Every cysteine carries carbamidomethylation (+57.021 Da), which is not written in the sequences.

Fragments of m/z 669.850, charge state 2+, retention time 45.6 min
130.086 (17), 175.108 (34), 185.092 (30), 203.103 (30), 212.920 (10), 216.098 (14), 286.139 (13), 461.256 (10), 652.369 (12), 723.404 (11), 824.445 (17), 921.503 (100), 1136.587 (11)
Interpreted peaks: 652.37 is y6+ | 723.40 is y7+ | 824.45 is y8+ | 921.50 is y9+ | 461.26 is y9++ | 1136.59 is y11+ | 203.10 is b2+ | 130.09 is y1-NH3+ | 185.09 is b2-H2O+ | 286.14 is b3-H2O+ | 175.11 is a2+ | 216.10 is int(TN)
Proposed peptide: TTTNPTALTAGYK, 90%
Modifications: none; Formula: C58H95N15O21; Monoisotopic mass: 1337.6827 Da; Share of listed intensity explained: 97%; Bond coverage: 5 of 12; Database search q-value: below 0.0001; Precursor neutral mass: 1337.685 Da

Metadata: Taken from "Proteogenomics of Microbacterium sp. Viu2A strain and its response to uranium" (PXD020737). Organism(s): Microbacterium sp. Proteins were cut into peptides with trypsin. Measured on Q Exactive HF.